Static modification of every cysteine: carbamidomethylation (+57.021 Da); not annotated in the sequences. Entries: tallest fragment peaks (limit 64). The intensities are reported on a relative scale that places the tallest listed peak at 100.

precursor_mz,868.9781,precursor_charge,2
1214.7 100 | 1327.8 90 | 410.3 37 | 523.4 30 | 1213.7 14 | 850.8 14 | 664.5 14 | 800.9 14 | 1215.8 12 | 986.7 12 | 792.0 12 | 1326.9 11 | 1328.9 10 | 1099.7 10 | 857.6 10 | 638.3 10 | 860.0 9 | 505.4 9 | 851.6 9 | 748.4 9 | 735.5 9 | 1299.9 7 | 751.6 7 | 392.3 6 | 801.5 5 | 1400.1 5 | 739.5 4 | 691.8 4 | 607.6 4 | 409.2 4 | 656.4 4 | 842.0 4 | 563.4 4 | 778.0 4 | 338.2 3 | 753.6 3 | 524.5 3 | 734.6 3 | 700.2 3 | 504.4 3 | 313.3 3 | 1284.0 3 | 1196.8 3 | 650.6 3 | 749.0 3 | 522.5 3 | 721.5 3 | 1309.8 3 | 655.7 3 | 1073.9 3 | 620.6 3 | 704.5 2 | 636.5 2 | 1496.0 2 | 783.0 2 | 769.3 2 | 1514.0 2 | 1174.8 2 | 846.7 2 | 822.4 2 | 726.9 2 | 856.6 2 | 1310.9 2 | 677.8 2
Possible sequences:
  GR[Label:13C(6)15N(4)]NPQTGK[Label:13C(6)15N(2)]EIDIPASK[Label:13C(6)15N(2)] [99%]
PTMs: a heavy SILAC label on R2, a heavy SILAC label on K8 and a heavy SILAC label on K16
Molecular formula: C54[13C]18H123N15[15N]8O25
Precursor error: -0.6 ppm
Cleavages seen: 12 of 15
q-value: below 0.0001
Species: Staphylococcus aureus
Residues the ladder does not order: G1-R2, P4-Q5, A14-S15
Identified fragments:
1214.7 100 <b11+> | 1327.8 90 <b12+> | 410.3 37 <y4+> | 523.4 30 <y5+> | 1213.7 14 <n/a> | 850.8 14 <n/a> | 664.5 14 <b6+> | 800.9 14 <n/a> | 1215.8 12 <b11+ 13C> | 986.7 12 <b9+> | 792.0 12 <b15++> | 1326.9 11 <n/a> | 1328.9 10 <b12+ 13C> | 1099.7 10 <b10+> | 857.6 10 <b8+> | 638.3 10 <y6+> | 860.0 9 <parent-H2O++> | 505.4 9 <y5-H2O+> | 851.6 9 <n/a> | 748.4 9 <n/a> | 735.5 9 <n/a> | 1299.9 7 <a12+> | 751.6 7 <y7+> | 392.3 6 <y4-H2O+> | 801.5 5 <n/a> | 1400.1 5 <n/a> | 739.5 4 <n/a> | 691.8 4 <n/a> | 607.6 4 <n/a> | 409.2 4 <n/a> | 656.4 4 <n/a> | 842.0 4 <n/a> | 563.4 4 <b5+> | 778.0 4 <n/a> | 338.2 3 <b3+> | 753.6 3 <n/a> | 524.5 3 <y5+ 13C> | 734.6 3 <y7-NH3+> | 700.2 3 <n/a> | 504.4 3 <n/a> | 313.3 3 <y3+> | 1284.0 3 <n/a> | 1196.8 3 <b11-H2O+> | 650.6 3 <n/a> | 749.0 3 <n/a> | 522.5 3 <n/a> | 721.5 3 <b7+> | 1309.8 3 <b12-H2O+> | 655.7 3 <n/a> | 1073.9 3 <y10+> | 620.6 3 <n/a> | 704.5 2 <b7-NH3+> | 636.5 2 <a6+> | 1496.0 2 <n/a> | 783.0 2 <n/a> | 769.3 2 <n/a> | 1514.0 2 <y14+> | 1174.8 2 <y11+> | 846.7 2 <n/a> | 822.4 2 <n/a> | 726.9 2 <n/a> | 856.6 2 <n/a> | 1310.9 2 <n/a> | 677.8 2 <n/a>

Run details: Species of origin: Staphylococcus aureus subsp. aureus str. Newman. Enzyme used for proteolysis: trypsin. Fragmentation | CID. Fragments were measured at unit resolution, so match them within 0.5 m/z.